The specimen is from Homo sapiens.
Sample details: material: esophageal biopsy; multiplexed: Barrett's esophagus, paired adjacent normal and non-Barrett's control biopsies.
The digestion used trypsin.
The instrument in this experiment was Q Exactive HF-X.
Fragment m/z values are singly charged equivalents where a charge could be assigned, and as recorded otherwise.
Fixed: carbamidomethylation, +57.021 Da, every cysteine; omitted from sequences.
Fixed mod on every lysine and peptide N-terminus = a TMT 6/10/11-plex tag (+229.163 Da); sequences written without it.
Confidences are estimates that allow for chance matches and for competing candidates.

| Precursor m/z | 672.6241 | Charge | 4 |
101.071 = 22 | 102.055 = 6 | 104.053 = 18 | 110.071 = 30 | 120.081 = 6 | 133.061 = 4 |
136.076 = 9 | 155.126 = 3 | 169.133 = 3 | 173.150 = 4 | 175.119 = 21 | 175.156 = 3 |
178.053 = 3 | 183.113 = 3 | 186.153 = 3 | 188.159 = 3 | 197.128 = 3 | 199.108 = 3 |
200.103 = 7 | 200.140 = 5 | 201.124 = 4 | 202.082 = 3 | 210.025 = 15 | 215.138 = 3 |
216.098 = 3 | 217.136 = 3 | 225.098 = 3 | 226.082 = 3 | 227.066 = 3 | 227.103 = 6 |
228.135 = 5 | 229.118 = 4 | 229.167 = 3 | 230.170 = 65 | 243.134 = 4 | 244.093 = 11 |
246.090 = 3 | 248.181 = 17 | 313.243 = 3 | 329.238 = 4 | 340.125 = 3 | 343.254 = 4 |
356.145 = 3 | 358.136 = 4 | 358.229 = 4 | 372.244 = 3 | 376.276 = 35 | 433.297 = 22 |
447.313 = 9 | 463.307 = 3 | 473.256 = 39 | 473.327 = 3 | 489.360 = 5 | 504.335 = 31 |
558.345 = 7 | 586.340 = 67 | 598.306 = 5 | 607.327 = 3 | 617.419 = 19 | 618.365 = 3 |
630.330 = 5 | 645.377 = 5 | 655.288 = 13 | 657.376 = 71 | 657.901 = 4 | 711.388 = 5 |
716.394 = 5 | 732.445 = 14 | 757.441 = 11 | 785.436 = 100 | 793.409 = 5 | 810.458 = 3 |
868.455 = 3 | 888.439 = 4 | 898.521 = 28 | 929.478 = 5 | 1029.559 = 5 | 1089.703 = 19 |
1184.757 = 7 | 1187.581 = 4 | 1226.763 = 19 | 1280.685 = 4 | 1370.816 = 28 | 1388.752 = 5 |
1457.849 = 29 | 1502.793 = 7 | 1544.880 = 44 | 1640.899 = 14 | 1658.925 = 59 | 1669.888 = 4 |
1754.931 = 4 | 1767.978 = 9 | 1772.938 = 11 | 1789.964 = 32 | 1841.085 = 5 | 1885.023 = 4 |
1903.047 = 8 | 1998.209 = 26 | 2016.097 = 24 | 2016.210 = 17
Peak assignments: 376.276 y1 +K, 433.297 y2 +G, 504.335 y3 +A, 617.419 y4 +L, 732.445 y5 +D, 1089.703 y6 +K, 1226.763 y7 +H, 1370.816 y9 +GS, 1457.849 y10 +S, 1544.880 y11 +S, 1658.925 y12 +N, 1789.964 y13 +M, 1903.047 y14 +L, 358.229 b1 +Q, 473.256 b2 +D, 586.340 b3 +L, 657.376 b4 +A, 785.436 b5 +Q, 898.521 b6 +L, 1029.559 b7 +M, 1640.899 y12-H2O, 1772.938 y13-NH3, 1885.023 y14-H2O, 558.345 a3, 757.441 a5, 200.103 int. AQ, 201.124 int. DL-CO, 202.082 int. NS, 225.098 int. SH, 229.118 int. DL, 246.090 int. MN, 101.071 immonium Q, 104.053 immonium M, 110.071 immonium H, 230.170 whole tag
First choice: QDLAQLMNSSGSHKDLAGK
Estimated confidence: very high, 99%
Modifications: only the fixed ones
Error: -0.3 ppm
Source protein: COP9 signalosome complex subunit 4 (COPS4, Q9BT78)
Location: 7-25
Species: Homo sapiens
Order not shown by the fragments: G11-S12